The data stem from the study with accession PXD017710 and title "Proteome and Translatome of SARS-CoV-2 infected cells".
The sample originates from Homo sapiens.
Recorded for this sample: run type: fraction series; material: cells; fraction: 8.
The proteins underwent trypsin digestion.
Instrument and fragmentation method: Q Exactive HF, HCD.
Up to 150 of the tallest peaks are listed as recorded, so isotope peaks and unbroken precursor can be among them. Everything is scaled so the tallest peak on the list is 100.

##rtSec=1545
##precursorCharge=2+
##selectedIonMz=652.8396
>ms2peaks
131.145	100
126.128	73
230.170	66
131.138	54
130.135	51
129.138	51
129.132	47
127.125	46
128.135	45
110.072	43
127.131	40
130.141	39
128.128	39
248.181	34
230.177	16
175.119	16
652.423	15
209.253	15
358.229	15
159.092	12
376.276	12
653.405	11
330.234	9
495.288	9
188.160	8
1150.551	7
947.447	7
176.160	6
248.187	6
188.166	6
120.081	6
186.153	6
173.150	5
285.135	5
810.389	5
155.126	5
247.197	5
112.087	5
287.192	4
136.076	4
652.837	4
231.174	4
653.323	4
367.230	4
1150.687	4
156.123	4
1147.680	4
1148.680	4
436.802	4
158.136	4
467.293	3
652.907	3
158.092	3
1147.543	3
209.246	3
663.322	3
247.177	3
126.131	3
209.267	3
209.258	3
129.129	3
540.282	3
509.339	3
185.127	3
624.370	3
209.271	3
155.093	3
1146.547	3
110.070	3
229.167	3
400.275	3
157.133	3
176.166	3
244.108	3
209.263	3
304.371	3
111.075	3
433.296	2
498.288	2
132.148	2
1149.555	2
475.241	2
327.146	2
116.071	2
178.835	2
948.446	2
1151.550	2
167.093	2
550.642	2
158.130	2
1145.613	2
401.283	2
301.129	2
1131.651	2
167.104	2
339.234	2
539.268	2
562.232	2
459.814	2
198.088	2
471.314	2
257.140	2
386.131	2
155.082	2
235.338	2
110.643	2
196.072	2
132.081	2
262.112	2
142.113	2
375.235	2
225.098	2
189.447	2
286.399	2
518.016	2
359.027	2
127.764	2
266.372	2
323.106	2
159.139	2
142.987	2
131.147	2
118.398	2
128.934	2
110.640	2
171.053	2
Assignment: (+229.16)-QHFSTGGWR (0.95)
Molecular formula: C56[13C]4H86N17[15N]O15
Theoretical neutral mass: 1303.6625 Da
Intensity explained: 70%
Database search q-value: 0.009
Species: Homo sapiens
Order taken from the database: S4-T5, G6-W8
Marked peaks: 110.072 -> Imm-H; 111.075 -> Imm-H+i; 112.087 -> Imm-R-NH3; 120.081 -> Imm-F; 126.128 -> reporter; 126.131 -> reporter; 127.125 -> reporter; 127.131 -> reporter; 128.128 -> reporter; 128.135 -> reporter; 129.129 -> reporter; 129.132 -> reporter; 129.138 -> reporter; 130.135 -> reporter; 130.141 -> reporter; 131.138 -> reporter; 131.145 -> reporter; 131.147 -> reporter; 132.148 -> reporter+i; 158.092 -> y1-NH3; 159.092 -> Imm-W; 175.119 -> y1; 230.170 -> whole tag; 231.174 -> whole tag+i; 301.129 -> int(GGW); 330.234 -> a1; 358.229 -> b1; 467.293 -> a2; 475.241 -> y4; 495.288 -> b2; 652.837 -> prec^2; 663.322 -> y6; 810.389 -> y7; 947.447 -> y8; 948.446 -> y8+i